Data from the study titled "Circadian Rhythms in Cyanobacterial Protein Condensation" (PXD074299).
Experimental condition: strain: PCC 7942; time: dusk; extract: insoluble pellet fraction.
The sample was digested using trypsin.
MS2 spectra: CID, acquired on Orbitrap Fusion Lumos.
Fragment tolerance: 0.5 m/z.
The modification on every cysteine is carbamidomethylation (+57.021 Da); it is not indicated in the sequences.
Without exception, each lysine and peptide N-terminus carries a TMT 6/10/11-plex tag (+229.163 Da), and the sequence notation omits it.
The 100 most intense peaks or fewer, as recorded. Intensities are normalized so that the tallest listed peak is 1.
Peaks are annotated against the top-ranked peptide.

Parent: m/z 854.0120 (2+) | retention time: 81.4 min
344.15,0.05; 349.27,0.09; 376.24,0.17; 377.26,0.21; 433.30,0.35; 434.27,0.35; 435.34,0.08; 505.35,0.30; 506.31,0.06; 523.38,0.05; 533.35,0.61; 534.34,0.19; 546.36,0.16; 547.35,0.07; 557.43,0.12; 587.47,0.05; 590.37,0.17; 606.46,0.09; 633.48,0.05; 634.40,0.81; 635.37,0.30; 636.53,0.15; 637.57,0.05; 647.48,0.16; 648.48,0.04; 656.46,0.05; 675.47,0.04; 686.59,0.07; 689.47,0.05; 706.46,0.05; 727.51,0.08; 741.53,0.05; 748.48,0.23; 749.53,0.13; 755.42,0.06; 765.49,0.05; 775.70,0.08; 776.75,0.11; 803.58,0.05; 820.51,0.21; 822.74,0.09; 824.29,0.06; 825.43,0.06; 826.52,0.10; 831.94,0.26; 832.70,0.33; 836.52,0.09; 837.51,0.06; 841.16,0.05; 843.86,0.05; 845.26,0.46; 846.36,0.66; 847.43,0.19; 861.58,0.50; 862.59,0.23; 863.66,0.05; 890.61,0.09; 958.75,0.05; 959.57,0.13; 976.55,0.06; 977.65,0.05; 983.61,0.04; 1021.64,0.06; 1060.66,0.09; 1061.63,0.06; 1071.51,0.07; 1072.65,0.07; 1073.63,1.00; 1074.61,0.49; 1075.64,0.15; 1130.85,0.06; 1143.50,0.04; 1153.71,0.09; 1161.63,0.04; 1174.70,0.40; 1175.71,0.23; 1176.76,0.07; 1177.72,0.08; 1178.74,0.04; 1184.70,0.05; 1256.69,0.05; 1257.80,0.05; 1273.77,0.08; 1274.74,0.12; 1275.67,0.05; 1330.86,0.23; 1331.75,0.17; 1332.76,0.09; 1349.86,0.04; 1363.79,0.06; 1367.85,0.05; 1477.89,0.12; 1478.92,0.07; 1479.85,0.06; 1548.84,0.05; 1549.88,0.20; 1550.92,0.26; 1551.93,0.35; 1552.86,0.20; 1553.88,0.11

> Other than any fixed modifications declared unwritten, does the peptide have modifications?
No reportable modification.

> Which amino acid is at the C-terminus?
The residue is lysine (K).

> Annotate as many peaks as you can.
ion	m/z
y1 +K	376.24
y2 +G	433.30
y3 +L	546.36
y4 +T	647.48
y5 +T	748.48
y6 +L	861.58
y7 +D	976.55
y8 +P	1073.63
y9 +T	1174.70
y10 +V	1273.77
y11 +G	1330.86
b1 +F	377.26
b3 +GV	533.35
b4 +T	634.40
b6 +PD	846.36
b7 +L	959.57
b8 +T	1060.66
b9 +T	1161.63
b10 +L	1274.74
a1	349.27
a3	505.35
a4	606.46
precursor-H2O^2	845.26
b3 M+1	534.34
y3 M+1	547.35
b4 M+1	635.37
y4 M+1	648.48
y5 M+1	749.53
b6 M+1	847.43
y6 M+1	862.59
y7 M+1	977.65
b8 M+1	1061.63
y8 M+1	1074.61
y9 M+1	1175.71
b10 M+1	1275.67

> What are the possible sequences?
FGVTPDLTTLGK (confidence 99%)

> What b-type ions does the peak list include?
b1, b3, b4, b6, b7, b8, b9 and b10.

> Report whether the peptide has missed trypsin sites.
No, none.

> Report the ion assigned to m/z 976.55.
m/z 976.55 represents y7, namely the last 7 residues (DLTTLGK), charge 1+.